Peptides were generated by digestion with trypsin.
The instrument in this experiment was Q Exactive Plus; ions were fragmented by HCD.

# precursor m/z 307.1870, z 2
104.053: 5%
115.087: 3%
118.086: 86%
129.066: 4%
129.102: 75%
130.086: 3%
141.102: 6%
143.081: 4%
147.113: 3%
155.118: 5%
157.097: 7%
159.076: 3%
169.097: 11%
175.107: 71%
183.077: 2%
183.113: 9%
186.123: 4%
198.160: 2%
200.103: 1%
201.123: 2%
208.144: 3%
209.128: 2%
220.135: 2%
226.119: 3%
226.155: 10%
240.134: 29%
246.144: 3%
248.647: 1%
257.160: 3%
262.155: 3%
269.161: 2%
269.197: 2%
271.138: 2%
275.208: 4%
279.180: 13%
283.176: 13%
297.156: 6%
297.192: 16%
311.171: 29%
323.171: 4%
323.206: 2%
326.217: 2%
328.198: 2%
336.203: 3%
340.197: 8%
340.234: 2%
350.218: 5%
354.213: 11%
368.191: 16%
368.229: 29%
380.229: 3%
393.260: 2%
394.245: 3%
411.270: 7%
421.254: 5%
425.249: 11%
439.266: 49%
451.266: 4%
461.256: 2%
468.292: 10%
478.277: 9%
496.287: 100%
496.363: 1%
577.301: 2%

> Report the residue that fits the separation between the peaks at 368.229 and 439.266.
Measured gap 71.037 versus residue mass 71.037: a match to alanine (A).

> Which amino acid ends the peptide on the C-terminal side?
That is valine (V).

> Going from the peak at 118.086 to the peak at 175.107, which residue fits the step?
The observed gap, 57.021, agrees with the residue mass of glycine (G), 57.021.

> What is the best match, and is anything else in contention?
{"KPAAAGV": "95%"}

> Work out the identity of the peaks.
115.087	internal-AA-CO
118.086	y1
129.066	internal-AG
141.102	internal-PA-CO
143.081	internal-AA
157.097	y2-H2O
169.097	internal-PA
175.107	y2
198.160	a2
200.103	internal-AAG
208.144	b2-H2O
209.128	b2-NH3
220.135	b5(2+)
226.155	b2
240.134	b6-NH3(2+)
246.144	y3
248.647	b6(2+)
269.197	a3
271.138	internal-AAAG
279.180	b3-H2O
297.192	b3
311.171	internal-PAAA
340.234	a4
350.218	b4-H2O
368.191	internal-PAAAG
368.229	b4
411.270	a5
421.254	b5-H2O
439.266	b5
468.292	a6
478.277	b6-H2O
496.287	b6

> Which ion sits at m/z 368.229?
m/z 368.229 is due to b4, that is, the first 4 residues (KPAA), charge 1+.

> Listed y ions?
y1, y2 and y3.